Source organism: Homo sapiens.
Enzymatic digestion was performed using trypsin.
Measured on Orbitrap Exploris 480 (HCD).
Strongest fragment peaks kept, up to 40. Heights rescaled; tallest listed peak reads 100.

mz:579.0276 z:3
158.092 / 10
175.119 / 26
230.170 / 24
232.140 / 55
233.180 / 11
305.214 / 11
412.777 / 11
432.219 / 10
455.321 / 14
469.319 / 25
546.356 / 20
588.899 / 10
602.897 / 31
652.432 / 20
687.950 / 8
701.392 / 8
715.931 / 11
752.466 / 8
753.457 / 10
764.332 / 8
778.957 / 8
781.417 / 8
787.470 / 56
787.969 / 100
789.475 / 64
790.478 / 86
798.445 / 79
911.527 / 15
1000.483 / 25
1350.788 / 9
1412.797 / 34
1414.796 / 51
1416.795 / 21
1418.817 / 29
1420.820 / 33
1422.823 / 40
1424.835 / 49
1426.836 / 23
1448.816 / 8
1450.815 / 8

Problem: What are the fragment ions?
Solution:
175.119  y1 +R
232.140  y2 +G
432.219  y4 +AE
701.392  y7 +GIV
798.445  y8 +P
911.527  y9 +L
412.777  b2^2+ +[TMTpro]-SK[TMTpro]
469.319  b3^2+ +L
546.356  b5^2+ +PG
602.897  b6^2+ +I
652.432  b7^2+ +V
687.950  b8^2+ +A
752.466  b9^2+ +E
158.092  y1-NH3
781.417  y8-NH3
305.214  intact tag

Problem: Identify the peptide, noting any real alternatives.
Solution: [TMTpro]-SK[TMTpro]LPGIVAEGR, probability 99%

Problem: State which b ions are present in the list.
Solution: b2, b3, b5, b6, b7, b8 and b9.

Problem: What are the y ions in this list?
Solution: y1, y2, y4, y7, y8 and y9.

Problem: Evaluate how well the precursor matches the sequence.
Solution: The error is -2.3 ppm relative to the theoretical m/z of 579.0289.